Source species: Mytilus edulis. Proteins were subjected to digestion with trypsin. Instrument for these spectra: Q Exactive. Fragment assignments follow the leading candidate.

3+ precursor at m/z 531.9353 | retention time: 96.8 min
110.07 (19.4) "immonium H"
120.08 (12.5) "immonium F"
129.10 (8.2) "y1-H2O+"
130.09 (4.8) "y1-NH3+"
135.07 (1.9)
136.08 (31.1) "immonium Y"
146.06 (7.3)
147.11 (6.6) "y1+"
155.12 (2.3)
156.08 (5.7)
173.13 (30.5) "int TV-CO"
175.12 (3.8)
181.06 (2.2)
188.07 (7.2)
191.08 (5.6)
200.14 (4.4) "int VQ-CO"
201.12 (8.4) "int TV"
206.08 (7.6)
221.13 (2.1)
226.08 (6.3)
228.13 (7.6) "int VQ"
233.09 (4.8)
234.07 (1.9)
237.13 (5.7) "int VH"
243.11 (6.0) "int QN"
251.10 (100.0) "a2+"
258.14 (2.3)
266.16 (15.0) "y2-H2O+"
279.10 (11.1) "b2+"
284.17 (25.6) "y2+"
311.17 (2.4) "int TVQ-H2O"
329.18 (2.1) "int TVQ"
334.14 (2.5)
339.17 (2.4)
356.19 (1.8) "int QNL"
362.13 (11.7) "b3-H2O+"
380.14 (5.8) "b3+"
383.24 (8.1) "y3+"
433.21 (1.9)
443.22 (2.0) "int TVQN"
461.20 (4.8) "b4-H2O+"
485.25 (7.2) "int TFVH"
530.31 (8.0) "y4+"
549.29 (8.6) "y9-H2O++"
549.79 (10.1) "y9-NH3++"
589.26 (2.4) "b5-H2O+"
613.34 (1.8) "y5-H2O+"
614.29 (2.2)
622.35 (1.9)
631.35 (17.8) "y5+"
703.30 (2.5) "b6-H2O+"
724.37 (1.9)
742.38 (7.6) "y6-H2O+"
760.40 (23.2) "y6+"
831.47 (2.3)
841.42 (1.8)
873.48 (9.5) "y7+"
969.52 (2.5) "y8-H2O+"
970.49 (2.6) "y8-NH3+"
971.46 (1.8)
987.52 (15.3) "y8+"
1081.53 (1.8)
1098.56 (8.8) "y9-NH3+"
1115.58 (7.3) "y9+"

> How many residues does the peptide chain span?
The peptide is 13 residues long.

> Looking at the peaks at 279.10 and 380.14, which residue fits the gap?
A gap of 101.04 fits threonine (T), residue mass 101.05.

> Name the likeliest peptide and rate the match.
1. DYTVQNLETFVHK 0.99

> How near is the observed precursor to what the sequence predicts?
We calculate m/z 531.9351, so the error is +0.4 ppm.